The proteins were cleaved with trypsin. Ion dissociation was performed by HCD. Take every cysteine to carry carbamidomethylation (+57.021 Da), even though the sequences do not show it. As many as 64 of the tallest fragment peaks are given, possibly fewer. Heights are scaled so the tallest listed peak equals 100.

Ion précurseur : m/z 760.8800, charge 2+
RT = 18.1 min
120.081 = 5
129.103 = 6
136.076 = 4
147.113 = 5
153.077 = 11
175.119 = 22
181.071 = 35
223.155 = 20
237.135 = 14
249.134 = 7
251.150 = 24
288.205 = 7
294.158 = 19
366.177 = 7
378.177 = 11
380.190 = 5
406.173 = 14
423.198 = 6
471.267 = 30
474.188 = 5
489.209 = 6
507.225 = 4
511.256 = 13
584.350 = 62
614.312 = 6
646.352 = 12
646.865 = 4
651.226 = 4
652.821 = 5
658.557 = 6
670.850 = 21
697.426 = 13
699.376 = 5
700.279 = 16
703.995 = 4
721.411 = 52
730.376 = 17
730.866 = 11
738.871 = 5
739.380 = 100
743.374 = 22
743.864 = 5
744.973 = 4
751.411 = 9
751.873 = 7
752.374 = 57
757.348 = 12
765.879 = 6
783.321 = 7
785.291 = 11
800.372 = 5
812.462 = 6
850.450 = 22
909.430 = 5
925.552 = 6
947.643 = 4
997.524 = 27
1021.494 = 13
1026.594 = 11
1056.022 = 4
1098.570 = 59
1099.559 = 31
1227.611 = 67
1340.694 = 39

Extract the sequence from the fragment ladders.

Precursor m/z 760.8800 at 2+ works out to 1519.745 Da neutral mass.

y-ion ladder, read starting at the C-terminus, from H2O plus a proton (19.018):
y1 175.119: +156.101 = R
y? 584.350: +409.231 = a gap, not read here
y? 721.411: +137.061 = H
y? 850.450: +129.039 = E
y? 997.524: +147.074 = F
y? 1098.570: +101.046 = T
y? 1227.611: +129.041 = E
y? 1340.694: +113.083 = L/I
Last y ion to whole peptide (MH+): 180.06 = H with the terminal +43.01

b-ion series, N-terminus onward, starting at 1.007 (a proton):
b1 181.071: +180.064 = H with the terminal +43.01
b2 294.158: +113.087 = L/I
b3 423.198: +129.040 = E

Putting the steps together: (+43.01)-HLETFEH(409.231 Da)R. This is not a full sequence. Any L could be I.

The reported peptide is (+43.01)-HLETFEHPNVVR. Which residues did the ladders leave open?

409.231: PNVV, 409.233 by calculation
The peptide's calculated mass is 1519.753 Da.

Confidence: 0.90
Fragment matches: 120.08 -> imm. F; 153.08 -> a1; 175.12 -> y1; 181.07 -> b1; 294.16 -> b2; 423.20 -> b3; 584.35 -> y5; 614.31 -> y10^2; 670.85 -> y11^2; 721.41 -> y6; 751.87 -> p-18^2; 752.37 -> p-17^2; 850.45 -> y7; 997.52 -> y8; 1098.57 -> y9; 1227.61 -> y10; 1340.69 -> y11